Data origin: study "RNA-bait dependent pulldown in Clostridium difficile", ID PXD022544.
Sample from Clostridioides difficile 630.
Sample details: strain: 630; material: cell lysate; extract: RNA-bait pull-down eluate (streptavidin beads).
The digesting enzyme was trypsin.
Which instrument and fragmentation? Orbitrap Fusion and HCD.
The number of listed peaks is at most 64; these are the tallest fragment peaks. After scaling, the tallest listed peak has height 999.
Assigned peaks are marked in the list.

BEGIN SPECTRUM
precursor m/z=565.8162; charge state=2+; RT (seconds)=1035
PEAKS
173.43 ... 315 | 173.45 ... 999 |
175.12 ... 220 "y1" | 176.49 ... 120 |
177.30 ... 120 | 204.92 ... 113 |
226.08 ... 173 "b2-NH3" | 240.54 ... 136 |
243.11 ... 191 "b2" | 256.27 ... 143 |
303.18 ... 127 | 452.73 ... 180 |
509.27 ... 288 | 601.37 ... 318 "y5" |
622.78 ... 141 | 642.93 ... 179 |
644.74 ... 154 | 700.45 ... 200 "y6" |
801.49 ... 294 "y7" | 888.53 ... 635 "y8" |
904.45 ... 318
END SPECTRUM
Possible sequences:
1. NQSTVANKLR 0.99
Calculated monoisotopic mass: 1129.6204 Da; Mass error: -2.2 ppm; Share of listed intensity explained: 38%; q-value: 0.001; From protein: Stage 0 sporulation protein,DNA-binding protein Spo0J-like (CD630_36730, Q181S5); Position in protein: 131-140; Precursor neutral mass: 1129.618 Da; Residues the ladder does not order: N1-Q2, A6-L9